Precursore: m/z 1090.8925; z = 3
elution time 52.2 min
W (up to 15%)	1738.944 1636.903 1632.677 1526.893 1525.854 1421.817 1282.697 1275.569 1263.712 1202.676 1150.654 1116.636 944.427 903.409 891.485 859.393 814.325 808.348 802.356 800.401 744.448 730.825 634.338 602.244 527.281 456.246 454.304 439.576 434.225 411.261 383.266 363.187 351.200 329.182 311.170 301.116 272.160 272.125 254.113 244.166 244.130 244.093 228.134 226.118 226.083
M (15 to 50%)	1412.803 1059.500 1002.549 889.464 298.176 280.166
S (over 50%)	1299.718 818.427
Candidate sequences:
1. DKDQDSITGVSENGEGIILPSIIAPSSLASEK - almost certain
Calculated monoisotopic mass: 3269.6515 Da
Error: +1.3 ppm
Backbone bonds with an ion: 16 of 31
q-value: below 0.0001
Taxon: Homo sapiens
Observed mass: 3269.656 Da
Explained peaks:
  226.12 b2-H2O
  244.09 int. DQ
  244.13 b2
  254.11 int. PSS-H2O
  272.13 int. PSS
  272.16 int. ITG
  280.17 int. LPS-H2O
  298.18 int. LPS
  301.12 int. ENG
  363.19 y3
  411.26 int. ILPS
  434.23 y4
  456.25 int. PSSLA
  602.24 b5
  634.34 y6
  802.36 b7
  808.35 b16-NH3(2+)
  818.43 y8
  889.46 y9
  903.41 b8
  1002.55 y10
  1059.50 b10
  1202.68 y12
  1275.57 b12
  1282.70 y13-NH3
  1299.72 y13
  1412.80 y14
  1632.68 b16

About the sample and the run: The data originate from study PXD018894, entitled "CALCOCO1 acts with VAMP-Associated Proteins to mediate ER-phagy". Sample organism: Homo sapiens. Sample details: strain: Flp-In T-REx HEK293; material: cell lysate; genotype: stable expression of EGFP-CALCOCO1; treatment: bait: EGFP-CALCOCO1; extract: GFP immunoprecipitate. Digestion was done with trypsin. Fragmentation by HCD; spectra measured on Q Exactive.